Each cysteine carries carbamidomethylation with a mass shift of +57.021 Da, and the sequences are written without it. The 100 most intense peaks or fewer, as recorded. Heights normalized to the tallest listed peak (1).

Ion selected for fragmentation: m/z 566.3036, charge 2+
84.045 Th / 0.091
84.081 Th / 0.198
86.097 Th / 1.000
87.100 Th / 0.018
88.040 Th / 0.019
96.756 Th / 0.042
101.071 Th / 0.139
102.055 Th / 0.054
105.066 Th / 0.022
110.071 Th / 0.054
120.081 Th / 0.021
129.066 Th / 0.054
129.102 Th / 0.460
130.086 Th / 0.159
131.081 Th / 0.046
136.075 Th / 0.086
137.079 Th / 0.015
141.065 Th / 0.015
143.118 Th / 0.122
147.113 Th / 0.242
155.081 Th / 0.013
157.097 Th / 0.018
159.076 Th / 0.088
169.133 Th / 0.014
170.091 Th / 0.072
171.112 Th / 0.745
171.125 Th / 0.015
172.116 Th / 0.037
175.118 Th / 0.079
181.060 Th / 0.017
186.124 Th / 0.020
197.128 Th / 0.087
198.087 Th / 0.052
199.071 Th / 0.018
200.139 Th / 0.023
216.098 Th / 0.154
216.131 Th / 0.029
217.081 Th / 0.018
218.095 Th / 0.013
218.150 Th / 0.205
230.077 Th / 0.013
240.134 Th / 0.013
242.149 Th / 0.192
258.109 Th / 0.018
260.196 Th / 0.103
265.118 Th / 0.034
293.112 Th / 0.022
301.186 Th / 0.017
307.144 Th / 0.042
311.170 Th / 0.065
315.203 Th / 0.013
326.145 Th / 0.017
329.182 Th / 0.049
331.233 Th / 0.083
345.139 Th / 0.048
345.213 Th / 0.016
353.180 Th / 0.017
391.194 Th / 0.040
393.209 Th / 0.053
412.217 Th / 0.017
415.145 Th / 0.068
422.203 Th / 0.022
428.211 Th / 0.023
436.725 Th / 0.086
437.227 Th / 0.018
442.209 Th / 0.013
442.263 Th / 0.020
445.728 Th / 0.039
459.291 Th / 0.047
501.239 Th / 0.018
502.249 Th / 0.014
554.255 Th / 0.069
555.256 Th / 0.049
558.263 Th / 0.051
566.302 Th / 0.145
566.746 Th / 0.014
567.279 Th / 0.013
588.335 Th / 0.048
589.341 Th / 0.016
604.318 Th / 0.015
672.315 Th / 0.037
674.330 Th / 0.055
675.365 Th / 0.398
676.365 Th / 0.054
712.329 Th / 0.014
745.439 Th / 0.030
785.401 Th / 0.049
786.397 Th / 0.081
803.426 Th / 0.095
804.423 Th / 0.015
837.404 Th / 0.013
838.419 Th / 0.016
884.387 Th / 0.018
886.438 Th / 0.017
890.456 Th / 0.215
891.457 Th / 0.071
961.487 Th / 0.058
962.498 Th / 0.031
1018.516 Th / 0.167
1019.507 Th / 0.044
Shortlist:
1) LGASQSEQIAK | very high
Calculated monoisotopic mass: 1130.5932 Da
Precursor error: -0.4 ppm
Explained intensity: 79%
Cleavages seen: 10 of 10
Measured neutral mass: 1130.593 Da
Stretches of unproven order: none
Peak annotations: 86.097 [immonium L/I], 171.112 [b2], 129.102 [y1-H2O], 675.365 [y6], 147.113 [y1], 890.456 [y8], 218.150 [y2], 84.081 [immonium K-NH3], 242.149 [b3], 1018.516 [y10], 130.086 [y1-NH3], 216.098 [SQ internal], 566.302 [precursor^2+], 101.071 [immonium Q], 143.118 [a2], 803.426 [y7], 84.045 [immonium E-H2O], 159.076 [AS internal], 436.725 [y8-H2O^2+], 331.233 [y3], 786.397 [y7-NH3], 891.457 [y8 isotope], 311.170 [b4-H2O], 961.487 [y9], 129.066 [GA internal], 676.365 [y6 isotope], 102.055 [immonium E], 393.209 [y7-H2O^2+], 198.087 [SQ-H2O internal], 329.182 [b4], 345.139 [QSE internal], 588.335 [y5], 459.291 [y4], 131.081 [AS-CO internal], 445.728 [y8^2+], 172.116 [b2 isotope], 962.498 [y9 isotope], 200.139 [y2-H2O], 442.263 [y4-NH3], 87.100 [immonium L/I isotope], 199.071 [SE-H2O internal], 217.081 [SE internal], 258.109 [EQ internal], 437.227 [y8-H2O^2+ isotope], 301.186 [a4], 589.341 [y5 isotope], 141.065 [AS-H2O internal], 804.423 [y7 isotope]

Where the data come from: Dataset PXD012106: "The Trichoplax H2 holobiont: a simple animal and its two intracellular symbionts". The sample was obtained from Trichoplax sp. H2. Experimental condition: material: whole animals. The proteins underwent trypsin digestion. MS/MS on Q Exactive, fragmentation by HCD.